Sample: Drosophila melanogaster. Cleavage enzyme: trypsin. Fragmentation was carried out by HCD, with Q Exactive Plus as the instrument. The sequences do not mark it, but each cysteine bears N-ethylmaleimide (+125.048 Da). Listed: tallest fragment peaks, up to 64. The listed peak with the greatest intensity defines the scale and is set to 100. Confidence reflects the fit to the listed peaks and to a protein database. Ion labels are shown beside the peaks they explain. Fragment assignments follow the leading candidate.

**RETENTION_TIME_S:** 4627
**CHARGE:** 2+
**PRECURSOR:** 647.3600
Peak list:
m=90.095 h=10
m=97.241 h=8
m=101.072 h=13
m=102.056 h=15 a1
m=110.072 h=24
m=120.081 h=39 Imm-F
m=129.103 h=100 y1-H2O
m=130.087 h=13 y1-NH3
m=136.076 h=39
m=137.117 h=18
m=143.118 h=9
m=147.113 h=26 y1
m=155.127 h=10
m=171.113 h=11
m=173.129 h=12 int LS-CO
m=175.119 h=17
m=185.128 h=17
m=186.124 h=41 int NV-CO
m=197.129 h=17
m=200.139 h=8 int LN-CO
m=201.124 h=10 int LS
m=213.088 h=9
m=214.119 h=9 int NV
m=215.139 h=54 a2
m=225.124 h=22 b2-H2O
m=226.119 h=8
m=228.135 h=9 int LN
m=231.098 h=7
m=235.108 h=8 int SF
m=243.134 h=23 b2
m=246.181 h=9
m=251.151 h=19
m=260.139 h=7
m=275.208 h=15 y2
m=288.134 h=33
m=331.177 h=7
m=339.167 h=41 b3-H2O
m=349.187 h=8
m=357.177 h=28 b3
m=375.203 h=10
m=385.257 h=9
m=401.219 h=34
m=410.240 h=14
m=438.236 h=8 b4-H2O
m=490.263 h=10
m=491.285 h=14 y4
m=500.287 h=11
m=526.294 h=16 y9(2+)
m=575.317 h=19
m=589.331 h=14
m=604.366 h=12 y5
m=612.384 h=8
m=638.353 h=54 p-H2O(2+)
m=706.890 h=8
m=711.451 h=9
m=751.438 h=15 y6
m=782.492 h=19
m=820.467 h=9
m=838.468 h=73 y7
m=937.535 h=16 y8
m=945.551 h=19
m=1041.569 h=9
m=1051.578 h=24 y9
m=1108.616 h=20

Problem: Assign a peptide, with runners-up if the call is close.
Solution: ELNVSFLSEKK (99%)

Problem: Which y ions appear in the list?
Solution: y1, y2, y4, y5, y6, y7, y8 and y9.